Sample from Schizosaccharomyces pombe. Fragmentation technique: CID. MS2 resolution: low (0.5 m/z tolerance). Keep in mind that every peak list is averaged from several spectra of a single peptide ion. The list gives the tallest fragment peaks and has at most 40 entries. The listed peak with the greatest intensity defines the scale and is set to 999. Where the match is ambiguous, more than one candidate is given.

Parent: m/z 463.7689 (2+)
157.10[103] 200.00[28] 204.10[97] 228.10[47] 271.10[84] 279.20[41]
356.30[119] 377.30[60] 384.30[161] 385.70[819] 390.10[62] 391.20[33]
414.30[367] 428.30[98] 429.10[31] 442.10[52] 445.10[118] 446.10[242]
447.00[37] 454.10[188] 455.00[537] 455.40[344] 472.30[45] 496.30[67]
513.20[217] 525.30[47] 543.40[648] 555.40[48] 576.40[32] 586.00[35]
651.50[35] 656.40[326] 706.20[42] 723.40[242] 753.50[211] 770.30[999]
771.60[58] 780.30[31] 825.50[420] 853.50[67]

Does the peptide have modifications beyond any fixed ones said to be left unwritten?
No.

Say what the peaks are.
ion	m/z
b2	157.10
y2	204.10
b3	271.10
a4	356.30
b4	384.30
y7++	385.70
y4	414.30
prec-H2O++	455.00
b5-NH3	496.30
b5	513.20
y5-H2O	525.30
y5	543.40
y6	656.40
b7	723.40
y7-NH3	753.50
y7	770.30
b8	780.30

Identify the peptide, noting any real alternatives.
GVNLEPIGK [99%]

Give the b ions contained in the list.
b2, b3, b4, b5, b7 and b8.

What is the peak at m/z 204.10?
The m/z 204.10 peak is y2, meaning the last 2 residues (GK), charge 1+.